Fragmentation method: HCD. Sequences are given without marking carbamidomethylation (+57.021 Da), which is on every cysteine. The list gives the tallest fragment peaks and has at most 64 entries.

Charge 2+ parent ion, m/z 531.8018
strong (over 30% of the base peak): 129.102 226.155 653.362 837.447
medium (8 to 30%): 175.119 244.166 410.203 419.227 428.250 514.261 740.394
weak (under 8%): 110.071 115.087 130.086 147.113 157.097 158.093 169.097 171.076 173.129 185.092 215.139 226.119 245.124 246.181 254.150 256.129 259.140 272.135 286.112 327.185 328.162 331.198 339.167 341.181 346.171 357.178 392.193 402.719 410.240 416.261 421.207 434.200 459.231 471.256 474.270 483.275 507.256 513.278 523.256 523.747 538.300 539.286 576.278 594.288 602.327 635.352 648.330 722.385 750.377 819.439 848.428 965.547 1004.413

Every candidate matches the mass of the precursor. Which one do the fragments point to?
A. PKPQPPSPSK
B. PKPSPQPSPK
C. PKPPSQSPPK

B, that is, PKPSPQPSPK.

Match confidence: 99%
Assignments:
m/z 129.102: y1-H2O+
m/z 130.086: y1-NH3+
m/z 147.113: y1+
m/z 157.097: internal PS-CO
m/z 185.092: internal PS
m/z 226.119: internal PQ
m/z 226.155: b2+
m/z 244.166: y2+
m/z 254.150: b5++
m/z 327.185: y6++
m/z 331.198: y3+
m/z 410.203: internal PSPQ
m/z 410.240: b4+
m/z 419.227: y8++
m/z 428.250: y4+
m/z 474.270: y9-H2O++
m/z 483.275: y9++
m/z 507.256: internal PSPQP
m/z 538.300: y5-H2O+
m/z 539.286: y5-NH3+
m/z 594.288: internal PSPQPS
m/z 635.352: b6+
m/z 653.362: y6+
m/z 722.385: y7-H2O+
m/z 740.394: y7+
m/z 819.439: b8+
m/z 837.447: y8+
m/z 965.547: y9+